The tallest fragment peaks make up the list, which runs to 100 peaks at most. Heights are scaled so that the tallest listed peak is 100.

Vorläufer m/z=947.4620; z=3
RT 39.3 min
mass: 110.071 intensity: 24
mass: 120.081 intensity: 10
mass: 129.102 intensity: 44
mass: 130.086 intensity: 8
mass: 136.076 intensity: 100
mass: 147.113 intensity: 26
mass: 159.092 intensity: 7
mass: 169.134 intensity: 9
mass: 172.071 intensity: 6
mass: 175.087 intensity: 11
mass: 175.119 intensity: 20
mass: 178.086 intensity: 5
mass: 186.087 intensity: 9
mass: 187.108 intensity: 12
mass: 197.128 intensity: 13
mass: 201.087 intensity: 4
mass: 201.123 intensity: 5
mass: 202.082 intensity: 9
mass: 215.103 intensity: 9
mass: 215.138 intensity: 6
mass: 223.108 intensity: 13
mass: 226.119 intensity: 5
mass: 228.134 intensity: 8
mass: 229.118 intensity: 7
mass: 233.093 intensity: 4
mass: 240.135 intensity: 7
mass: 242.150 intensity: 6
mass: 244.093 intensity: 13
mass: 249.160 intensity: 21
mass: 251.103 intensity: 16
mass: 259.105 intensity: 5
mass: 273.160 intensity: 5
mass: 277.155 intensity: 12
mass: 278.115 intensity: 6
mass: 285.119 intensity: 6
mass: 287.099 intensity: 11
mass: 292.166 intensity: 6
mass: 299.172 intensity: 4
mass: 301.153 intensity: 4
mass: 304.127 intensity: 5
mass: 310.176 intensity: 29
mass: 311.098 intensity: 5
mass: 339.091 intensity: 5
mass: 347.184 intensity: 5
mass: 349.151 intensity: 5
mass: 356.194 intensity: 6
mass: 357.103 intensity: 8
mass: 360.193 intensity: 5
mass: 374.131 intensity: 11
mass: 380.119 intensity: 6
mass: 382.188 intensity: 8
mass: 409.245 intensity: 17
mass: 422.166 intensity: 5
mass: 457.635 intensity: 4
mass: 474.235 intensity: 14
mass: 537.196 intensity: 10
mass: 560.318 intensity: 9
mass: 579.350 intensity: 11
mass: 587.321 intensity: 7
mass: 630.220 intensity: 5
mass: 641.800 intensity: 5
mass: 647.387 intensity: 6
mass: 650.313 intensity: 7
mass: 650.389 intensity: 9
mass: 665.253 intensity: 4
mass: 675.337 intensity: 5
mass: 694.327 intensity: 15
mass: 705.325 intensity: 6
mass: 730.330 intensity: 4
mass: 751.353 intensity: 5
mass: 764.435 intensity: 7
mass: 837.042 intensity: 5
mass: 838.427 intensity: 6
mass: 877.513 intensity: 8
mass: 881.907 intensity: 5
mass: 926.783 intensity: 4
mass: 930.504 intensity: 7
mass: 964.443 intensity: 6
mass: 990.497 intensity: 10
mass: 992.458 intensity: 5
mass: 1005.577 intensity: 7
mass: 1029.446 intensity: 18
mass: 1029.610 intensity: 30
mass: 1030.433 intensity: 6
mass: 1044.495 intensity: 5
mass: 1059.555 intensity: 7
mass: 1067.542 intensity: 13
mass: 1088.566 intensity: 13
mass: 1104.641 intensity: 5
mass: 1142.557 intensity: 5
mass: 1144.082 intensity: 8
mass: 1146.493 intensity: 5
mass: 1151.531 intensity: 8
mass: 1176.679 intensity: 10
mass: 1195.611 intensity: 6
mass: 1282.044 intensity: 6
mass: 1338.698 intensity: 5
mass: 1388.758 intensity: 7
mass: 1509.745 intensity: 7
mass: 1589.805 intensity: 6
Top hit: YSNGDQPVYNIHNSM[+15.9949]VQLNAGIVYK - confident, 98%
Elemental formula: C125H190N34O40S
Error: +1.5 ppm
Share of listed intensity explained: 48%
Backbone bonds with an ion: 16 of 24
Precursor neutral mass: 2839.364 Da
Specificity: one end was not made by the enzyme
Order not shown by the fragments: Y1-S2, N3-G4, P7-V8, Y9-I11, H12-N13, S14-M15, G21-I22
Peak annotations: y1 = 147.113, y2 = 310.176, y3 = 409.245, y5 = 579.350, y6 = 650.389, y7 = 764.435, y8 = 877.513, y9 = 1005.577, y10 = 1104.641, y12 = 1338.698, y14 = 1589.805, y17 2+ = 990.497, y19 2+ = 1088.566, b2 = 251.103, b4 = 422.166, b5 = 537.196, b6 = 665.253, y1-H2O = 129.102, y1-NH3 = 130.086, y2-H2O = 292.166, y13-CH4SO = 1388.758, y20-NH3 2+ = 1144.082, b2-H2O = 233.093, a2 = 223.108, int AGI = 242.150, int SNG = 259.105, int NGD = 287.099, int LNA = 299.172, int QLN = 356.194, int PVY = 360.193, int SNGD = 374.131, int PVYN = 474.235, int PVYNI = 587.321, imm. H = 110.071, imm. Y = 136.076

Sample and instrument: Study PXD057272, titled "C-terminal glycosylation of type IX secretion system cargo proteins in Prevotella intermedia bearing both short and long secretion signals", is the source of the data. The sample material stems from Prevotella intermedia ATCC 25611 = DSM 20706. Sample conditions: strain: ATCC 25611; medium: brain-heart infusion and tryptic soy broth with hemin, vitamin K and cysteine; time: 24 h growth. Cleaved with trypsin. The mass spectrometer used for acquisition was Orbitrap Fusion Lumos.